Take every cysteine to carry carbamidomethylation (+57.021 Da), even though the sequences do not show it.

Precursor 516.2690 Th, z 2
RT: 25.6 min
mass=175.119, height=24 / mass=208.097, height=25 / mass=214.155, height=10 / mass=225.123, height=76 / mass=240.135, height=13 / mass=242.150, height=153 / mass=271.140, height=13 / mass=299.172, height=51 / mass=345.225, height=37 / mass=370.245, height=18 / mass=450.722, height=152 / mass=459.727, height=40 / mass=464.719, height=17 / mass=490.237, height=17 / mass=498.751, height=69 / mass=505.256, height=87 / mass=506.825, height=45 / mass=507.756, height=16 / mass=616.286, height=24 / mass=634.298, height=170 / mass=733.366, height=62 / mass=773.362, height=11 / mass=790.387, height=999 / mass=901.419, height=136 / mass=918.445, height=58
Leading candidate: LQGVECGLR, confident, 99%
PTMs: only the fixed ones; Cleavages seen: 7 of 8; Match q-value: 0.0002; Neutral mass: 1030.523 Da; Order not fixed by the main ion series: G7-L8
Assigned peaks:
175.12  y1+
214.16  a2+
225.12  b2-NH3+
242.15  b2+
299.17  b3+
345.23  y3+
450.72  y8-H2O++
459.73  y8++
505.26  y4+
507.76  p-NH3++
616.29  y5-H2O+
634.30  y5+
733.37  y6+
773.36  y7-NH3+
790.39  y7+
901.42  y8-NH3+
918.45  y8+

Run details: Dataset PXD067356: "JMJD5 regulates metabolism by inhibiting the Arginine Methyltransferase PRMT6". Species listed for the study: Homo sapiens and Mus musculus. The study asks how the dioxygenase JMJD5 acts on its targets and identifies arginine hydroxylation of ISY1, which then inhibits PRMT6. These runs analyse ISY1 in the presence of wild-type or catalytically dead JMJD5, in triplicate, presumably to detect the JMJD5-dependent hydroxylation. Proteolytic enzyme: trypsin. Fragment spectra were generated by HCD and measured on Orbitrap Fusion Lumos.